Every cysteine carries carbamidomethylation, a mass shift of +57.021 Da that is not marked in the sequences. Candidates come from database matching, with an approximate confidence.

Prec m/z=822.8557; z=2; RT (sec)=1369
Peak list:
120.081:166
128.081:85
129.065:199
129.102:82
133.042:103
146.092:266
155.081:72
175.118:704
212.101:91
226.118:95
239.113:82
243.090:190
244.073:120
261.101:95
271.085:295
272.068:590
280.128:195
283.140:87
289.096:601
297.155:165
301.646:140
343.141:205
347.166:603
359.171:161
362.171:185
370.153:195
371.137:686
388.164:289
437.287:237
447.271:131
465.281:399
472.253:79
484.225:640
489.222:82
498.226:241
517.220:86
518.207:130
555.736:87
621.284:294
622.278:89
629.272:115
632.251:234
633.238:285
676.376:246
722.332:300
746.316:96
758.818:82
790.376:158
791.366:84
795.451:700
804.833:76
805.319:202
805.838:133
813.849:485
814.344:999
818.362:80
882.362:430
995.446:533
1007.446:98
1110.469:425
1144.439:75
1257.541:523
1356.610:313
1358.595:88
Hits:
- QCVFDLCTHHGDR (99%)
Error: +2.2 ppm
Intensity explained: 69%
Cleavages seen: 11 of 12
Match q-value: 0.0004
Precursor neutral mass: 1643.697 Da
Specificity: one end was not made by the enzyme
Ions assigned:
| m/z | ion |
|---|---|
| 175.118 | y1 |
| 347.166 | y3 |
| 484.225 | y4 |
| 621.284 | y5 |
| 722.332 | y6 |
| 882.362 | y7 |
| 995.446 | y8 |
| 498.226 | y8^2+ |
| 1110.469 | y9 |
| 555.736 | y9^2+ |
| 1257.541 | y10 |
| 629.272 | y10^2+ |
| 1356.610 | y11 |
| 758.818 | y12^2+ |
| 289.096 | b2 |
| 388.164 | b3 |
| 489.222 | y8-H2O^2+ |
| 271.085 | b2-H2O |
| 272.068 | b2-NH3 |
| 370.153 | b3-H2O |
| 371.137 | b3-NH3 |
| 517.220 | b4-H2O |
| 518.207 | b4-NH3 |
| 632.251 | b5-H2O |
| 633.238 | b5-NH3 |
| 746.316 | b6-NH3 |
| 261.101 | a2 |
| 813.849 | precursor-H2O^2+ |
| 814.344 | precursor-NH3^2+ |
| 239.113 | internal TH |
| 362.171 | internal VFD |
| 120.081 | immonium F |
| 133.042 | immonium C(cam) |

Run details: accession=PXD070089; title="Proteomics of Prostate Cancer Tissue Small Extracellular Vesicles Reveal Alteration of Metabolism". The specimen is from Mus musculus. Enzyme: trypsin. Acquisition details: instrument Q Exactive HF, fragmentation HCD.